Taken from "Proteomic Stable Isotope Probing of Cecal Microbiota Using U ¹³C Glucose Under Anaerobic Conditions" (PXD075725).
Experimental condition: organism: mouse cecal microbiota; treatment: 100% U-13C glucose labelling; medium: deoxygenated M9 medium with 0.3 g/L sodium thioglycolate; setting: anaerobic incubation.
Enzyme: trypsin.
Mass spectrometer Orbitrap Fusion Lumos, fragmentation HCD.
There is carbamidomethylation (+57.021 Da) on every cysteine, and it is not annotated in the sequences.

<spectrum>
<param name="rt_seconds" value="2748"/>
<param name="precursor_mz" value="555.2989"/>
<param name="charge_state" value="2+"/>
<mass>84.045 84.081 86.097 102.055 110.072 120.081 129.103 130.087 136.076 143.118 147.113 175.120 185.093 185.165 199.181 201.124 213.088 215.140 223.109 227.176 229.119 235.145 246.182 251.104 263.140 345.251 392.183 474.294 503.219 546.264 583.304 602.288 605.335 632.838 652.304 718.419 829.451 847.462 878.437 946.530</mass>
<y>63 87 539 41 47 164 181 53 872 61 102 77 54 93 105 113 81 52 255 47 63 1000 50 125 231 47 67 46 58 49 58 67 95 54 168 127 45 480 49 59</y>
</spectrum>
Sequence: YVEIMDIVK [high]
Elemental formula: C51H84N10O15S; Calculated mass: 1108.5838 Da; Precursor mass error: -0.5 ppm; Matched intensity: 72%; Bond coverage: 7 of 8; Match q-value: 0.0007
Ions assigned: imm E-H2O (84.045), imm K-NH3 (84.081), imm L/I (86.097), imm E (102.055), y(1)-H2O (129.103), y(1)-NH3 (130.087), imm Y (136.076), y(1) (147.113), int VE-CO (201.124), int VE (229.119), a(2) (235.145), y(2) (246.182), b(2) (263.140), b(3) (392.183), y(4) (474.294), y(5) (605.335), y(6) (718.419), y(7)-H2O (829.451), y(7) (847.462), y(8) (946.530)